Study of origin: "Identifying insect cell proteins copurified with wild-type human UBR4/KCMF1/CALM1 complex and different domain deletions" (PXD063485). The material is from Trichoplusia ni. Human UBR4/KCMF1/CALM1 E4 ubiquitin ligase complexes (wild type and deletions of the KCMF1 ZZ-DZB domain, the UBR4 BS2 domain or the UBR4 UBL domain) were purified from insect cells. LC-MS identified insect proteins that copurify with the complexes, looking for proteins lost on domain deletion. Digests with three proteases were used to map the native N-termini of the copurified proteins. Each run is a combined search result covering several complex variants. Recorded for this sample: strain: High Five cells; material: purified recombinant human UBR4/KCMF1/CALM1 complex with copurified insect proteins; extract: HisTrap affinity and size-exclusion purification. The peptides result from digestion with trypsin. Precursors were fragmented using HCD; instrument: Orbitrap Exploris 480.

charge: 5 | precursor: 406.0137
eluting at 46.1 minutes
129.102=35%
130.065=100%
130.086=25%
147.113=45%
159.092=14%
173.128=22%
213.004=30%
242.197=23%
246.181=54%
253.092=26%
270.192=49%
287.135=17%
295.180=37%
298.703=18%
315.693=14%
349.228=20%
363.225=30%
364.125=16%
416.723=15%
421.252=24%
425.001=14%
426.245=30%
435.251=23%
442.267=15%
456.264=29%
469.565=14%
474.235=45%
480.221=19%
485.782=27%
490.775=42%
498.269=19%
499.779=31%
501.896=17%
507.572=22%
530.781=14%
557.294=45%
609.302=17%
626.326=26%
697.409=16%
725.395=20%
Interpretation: RLIGREWSDSTVQHDVK, probability 99%
PTMs: none
Calculated mass: 2025.0392 Da
Error: -3.5 ppm
Bond coverage: 11 of 16
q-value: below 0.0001
Measured neutral mass: 2025.032 Da
Residues whose order the peaks leave open: R1-L2, I3-R5, S10-T11, H14-D15
Marked peaks: 147.113 y_1, 246.181 y_2, 498.269 y_4, 626.326 y_5, 725.395 y_6, 270.192 b_2, 298.703 b_5^2+, 363.225 b_6^2+, 456.264 b_7^2+, 499.779 b_8^2+, 557.294 b_9^2+, 129.102 y_1-18, 130.086 y_1-17, 609.302 y_5-17, 490.775 b_8-18^2+, 242.197 a_2, 253.092 internal HD, 480.221 internal VQHD, 159.092 Imm-W